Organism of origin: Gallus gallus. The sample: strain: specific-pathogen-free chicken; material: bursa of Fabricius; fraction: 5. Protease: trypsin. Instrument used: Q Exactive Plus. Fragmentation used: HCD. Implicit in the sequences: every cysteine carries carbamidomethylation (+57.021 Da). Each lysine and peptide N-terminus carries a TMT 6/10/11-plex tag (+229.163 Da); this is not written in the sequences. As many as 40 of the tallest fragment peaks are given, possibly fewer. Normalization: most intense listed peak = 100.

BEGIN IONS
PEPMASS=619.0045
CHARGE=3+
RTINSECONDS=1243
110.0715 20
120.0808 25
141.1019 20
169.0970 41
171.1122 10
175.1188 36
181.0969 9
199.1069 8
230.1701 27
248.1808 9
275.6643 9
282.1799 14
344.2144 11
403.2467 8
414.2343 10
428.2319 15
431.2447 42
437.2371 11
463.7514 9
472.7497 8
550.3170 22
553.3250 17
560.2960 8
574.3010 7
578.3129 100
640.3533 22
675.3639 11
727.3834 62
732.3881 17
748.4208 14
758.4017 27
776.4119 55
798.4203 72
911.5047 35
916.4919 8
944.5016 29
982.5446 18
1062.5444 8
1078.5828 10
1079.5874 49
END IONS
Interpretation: NSFPTPALASSGAHLR (firm, 99%)
Formula: C79[13C]4H132N23[15N]O24
Theoretical neutral mass: 1853.9951 Da
Intensity explained: 87%
Bond coverage: 12 of 15
Neutral mass: 1853.992 Da
Residues whose order the peaks leave open: G12-L15
Peak annotations:
mz,ion
175.12,y1 +R
553.33,y5
640.35,y6 +S
727.38,y7 +S
798.42,y8 +A
911.50,y9 +L
982.54,y10 +A
1079.59,y11 +P
344.21,b1 +N
431.24,b2 +S
578.31,b3 +F
675.36,b4 +P
776.41,b5 +T
944.50,b7 +PA
560.30,b3-18
758.40,b5-18
403.25,a2
550.32,a3
748.42,a5
141.10,internal-PA-28
169.10,internal-PA
171.11,internal-PT-28
181.10,internal-PT-18
199.11,internal-PT
282.18,internal-PAL
110.07,immonium H
120.08,immonium F
230.17,tag ion